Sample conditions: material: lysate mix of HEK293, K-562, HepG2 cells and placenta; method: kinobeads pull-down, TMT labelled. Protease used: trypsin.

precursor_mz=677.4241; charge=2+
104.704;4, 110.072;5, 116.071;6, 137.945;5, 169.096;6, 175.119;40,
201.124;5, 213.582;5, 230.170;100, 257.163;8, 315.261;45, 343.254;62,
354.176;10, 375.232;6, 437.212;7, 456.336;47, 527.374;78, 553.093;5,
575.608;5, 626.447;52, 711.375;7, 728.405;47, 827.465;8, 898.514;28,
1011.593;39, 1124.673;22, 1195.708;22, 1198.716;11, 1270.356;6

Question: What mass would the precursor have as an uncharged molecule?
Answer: First m/z − 1.00728, then × 2: 1352.834 Da.

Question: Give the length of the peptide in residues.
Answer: 11 residues in total.

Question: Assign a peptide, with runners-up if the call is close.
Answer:
- (tmt)-LLAVPAANTVR (confidence 99%)

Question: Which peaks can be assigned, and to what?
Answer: 230.170 -> intact tag; 527.374 -> b(3); 343.254 -> b(1); 626.447 -> b(4); 456.336 -> b(2); 728.405 -> y(7); 315.261 -> a(1); 175.119 -> y(1); 1011.593 -> y(10); 898.514 -> y(9); 354.176 -> int PAAN; 257.163 -> y(2)-NH3; 827.465 -> y(8); 711.375 -> y(7)-NH3; 375.232 -> y(3); 169.096 -> int PA; 201.124 -> int TV

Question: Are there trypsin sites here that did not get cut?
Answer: No, none.

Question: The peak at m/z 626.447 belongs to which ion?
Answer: Ion b(4) is the peak at m/z 626.447: the first 4 residues (LLAV), charge 1+.

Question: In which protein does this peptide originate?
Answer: Fibroblast growth factor receptor 3 (FGFR3, P22607), residues 163 to 173.

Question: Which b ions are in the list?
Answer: b1, b2, b3 and b4.